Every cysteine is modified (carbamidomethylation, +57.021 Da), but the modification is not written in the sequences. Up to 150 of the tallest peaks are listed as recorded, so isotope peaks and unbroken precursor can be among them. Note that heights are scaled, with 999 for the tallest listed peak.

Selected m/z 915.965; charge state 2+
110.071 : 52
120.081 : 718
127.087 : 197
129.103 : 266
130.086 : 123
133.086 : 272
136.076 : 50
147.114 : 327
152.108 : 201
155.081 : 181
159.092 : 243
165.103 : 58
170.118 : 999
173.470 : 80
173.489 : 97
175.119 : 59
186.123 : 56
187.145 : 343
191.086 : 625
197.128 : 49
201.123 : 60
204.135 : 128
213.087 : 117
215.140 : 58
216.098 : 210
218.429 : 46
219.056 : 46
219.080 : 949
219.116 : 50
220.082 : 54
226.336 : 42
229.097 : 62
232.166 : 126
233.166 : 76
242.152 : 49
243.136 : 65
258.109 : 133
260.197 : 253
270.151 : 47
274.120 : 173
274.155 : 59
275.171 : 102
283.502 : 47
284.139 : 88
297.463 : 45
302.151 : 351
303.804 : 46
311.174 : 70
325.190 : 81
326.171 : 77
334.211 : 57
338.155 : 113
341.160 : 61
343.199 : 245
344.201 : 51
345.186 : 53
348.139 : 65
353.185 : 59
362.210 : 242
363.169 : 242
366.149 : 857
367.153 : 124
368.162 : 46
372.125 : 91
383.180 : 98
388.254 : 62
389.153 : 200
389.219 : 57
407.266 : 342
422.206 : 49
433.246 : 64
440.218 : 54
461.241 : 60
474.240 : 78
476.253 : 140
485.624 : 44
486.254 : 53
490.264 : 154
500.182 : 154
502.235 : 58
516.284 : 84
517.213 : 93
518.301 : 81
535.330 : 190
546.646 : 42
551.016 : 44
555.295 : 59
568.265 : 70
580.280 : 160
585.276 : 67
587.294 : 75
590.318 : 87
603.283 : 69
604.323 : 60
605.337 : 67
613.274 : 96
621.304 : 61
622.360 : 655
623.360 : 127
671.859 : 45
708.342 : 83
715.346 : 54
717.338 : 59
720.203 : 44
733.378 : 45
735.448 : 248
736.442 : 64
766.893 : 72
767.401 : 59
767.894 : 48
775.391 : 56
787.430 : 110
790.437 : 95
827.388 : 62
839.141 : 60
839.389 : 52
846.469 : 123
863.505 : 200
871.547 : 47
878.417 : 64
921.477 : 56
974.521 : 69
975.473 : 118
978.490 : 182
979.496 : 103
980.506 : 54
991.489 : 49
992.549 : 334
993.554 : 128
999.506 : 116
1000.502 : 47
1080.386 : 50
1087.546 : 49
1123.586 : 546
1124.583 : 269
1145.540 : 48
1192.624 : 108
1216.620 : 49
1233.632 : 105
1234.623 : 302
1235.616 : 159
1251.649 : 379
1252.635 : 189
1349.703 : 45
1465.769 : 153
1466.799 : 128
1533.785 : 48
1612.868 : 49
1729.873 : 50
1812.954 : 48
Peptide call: M[Oxidation]AFK[hydroxyisobutyryl]QMEQISQFLK 90%
Molecular formula: C82H131N19O24S2
Matched intensity: 59%
Protein: Transgelin-3 (Tagln3, Q9R1Q8)
Protein positions: 85-98
Precursor neutral mass: 1829.915 Da
Order not fixed by the main ion series: M1-A2
Interpreted peaks:
m/z 120.081: immonium F
m/z 129.103: y1-H2O
m/z 130.086: y1-NH3
m/z 147.114: y1
m/z 155.081: b2-CH4SO
m/z 191.086: a2
m/z 201.123: internal IS
m/z 216.098: internal SQ
m/z 219.080: b2
m/z 219.116: internal AF
m/z 220.082: b2 isotope
m/z 242.152: internal QI
m/z 258.109: internal EQ
m/z 260.197: y2
m/z 302.151: b3-CH4SO
m/z 334.211: internal FK[hydroxyisobutyryl]-CO
m/z 338.155: a3
m/z 343.199: internal K[hydroxyisobutyryl]Q
m/z 344.201: internal K[hydroxyisobutyryl]Q isotope
m/z 348.139: b3-H2O
m/z 362.210: internal FK[hydroxyisobutyryl]
m/z 363.169: internal SQF
m/z 366.149: b3
m/z 367.153: b3 isotope
m/z 389.153: internal QME
m/z 389.219: internal QFL
m/z 407.266: y3
m/z 433.246: internal AFK[hydroxyisobutyryl]
m/z 474.240: internal K[hydroxyisobutyryl]QM
m/z 476.253: internal ISQF
m/z 490.264: internal FK[hydroxyisobutyryl]Q
m/z 502.235: internal MEQI
m/z 516.284: b4-CH4SO
m/z 517.213: internal QMEQ
m/z 518.301: y4-NH3
m/z 535.330: y4
m/z 580.280: b4
m/z 603.283: internal K[hydroxyisobutyryl]QME
m/z 605.337: y5-NH3
m/z 622.360: y5
m/z 623.360: y5 isotope
m/z 708.342: b5
m/z 735.448: y6
m/z 839.389: b6
m/z 846.469: y7-NH3
m/z 863.505: y7
m/z 974.521: y8-H2O
m/z 992.549: y8
m/z 993.554: y8 isotope
m/z 1123.586: y9
m/z 1124.583: y9 isotope
m/z 1233.632: y10-H2O
m/z 1234.623: y10-NH3
m/z 1235.616: y10-NH3 isotope
m/z 1251.649: y10
m/z 1465.769: y11
m/z 1612.868: y12

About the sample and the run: Organism of origin: Mus musculus. The proteins were cleaved with trypsin. Data were collected with HCD fragmentation on Q Exactive Plus.